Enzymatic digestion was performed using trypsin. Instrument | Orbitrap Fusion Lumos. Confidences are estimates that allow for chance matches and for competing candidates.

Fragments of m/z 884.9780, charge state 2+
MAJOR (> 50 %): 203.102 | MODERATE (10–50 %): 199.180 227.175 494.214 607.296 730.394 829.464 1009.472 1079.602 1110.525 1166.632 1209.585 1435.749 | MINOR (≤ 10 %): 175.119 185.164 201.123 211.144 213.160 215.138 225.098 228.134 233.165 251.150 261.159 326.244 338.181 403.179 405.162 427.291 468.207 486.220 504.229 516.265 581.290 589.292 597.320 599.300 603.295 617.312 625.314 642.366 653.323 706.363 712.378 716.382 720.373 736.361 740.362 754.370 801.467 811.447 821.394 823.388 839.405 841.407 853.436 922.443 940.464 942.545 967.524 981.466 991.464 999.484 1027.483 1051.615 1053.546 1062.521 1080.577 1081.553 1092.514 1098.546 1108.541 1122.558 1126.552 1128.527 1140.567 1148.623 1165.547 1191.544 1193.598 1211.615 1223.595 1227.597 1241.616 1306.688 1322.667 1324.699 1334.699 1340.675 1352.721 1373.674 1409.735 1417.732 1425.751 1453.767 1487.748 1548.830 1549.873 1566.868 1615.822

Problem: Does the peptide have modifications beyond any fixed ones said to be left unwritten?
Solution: Modifications to report: none.

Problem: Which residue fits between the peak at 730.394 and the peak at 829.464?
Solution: Spacing 99.070 -> valine (V), residue mass 99.068.

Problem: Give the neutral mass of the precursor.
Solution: A neutral mass of 1767.941 Da follows from (m/z − 1.00728) × 2.

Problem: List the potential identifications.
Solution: ILVTSTDVIHSWTIPS - confident

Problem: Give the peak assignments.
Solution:
* 203.102 = y2
* 227.175 = b2
* 326.244 = b3
* 427.291 = b4
* 730.394 = b7
* 829.464 = b8
* 942.545 = b9
* 1079.602 = b10
* 1166.632 = b11
* 1352.721 = b12
* 1453.767 = b13
* 1566.868 = b14
* 712.378 = b7-H2O
* 811.447 = b8-H2O
* 1148.623 = b11-H2O
* 1334.699 = b12-H2O
* 1435.749 = b13-H2O
* 1548.830 = b14-H2O
* 199.180 = a2
* 801.467 = a8
* 1051.615 = a10
* 185.164 = internal LV-CO
* 201.123 = internal VT
* 211.144 = internal IP
* 213.160 = internal LV
* 215.138 = internal TI
* 225.098 = internal HS
* 251.150 = internal IH
* 338.181 = internal IHS
* 403.179 = internal STDV
* 405.162 = internal TSTD

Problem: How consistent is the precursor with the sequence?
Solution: Computed m/z 884.9776, giving +0.4 ppm error.

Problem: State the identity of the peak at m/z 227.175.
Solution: That's b2 at m/z 227.175, in other words the first 2 residues (IL), charge 1+.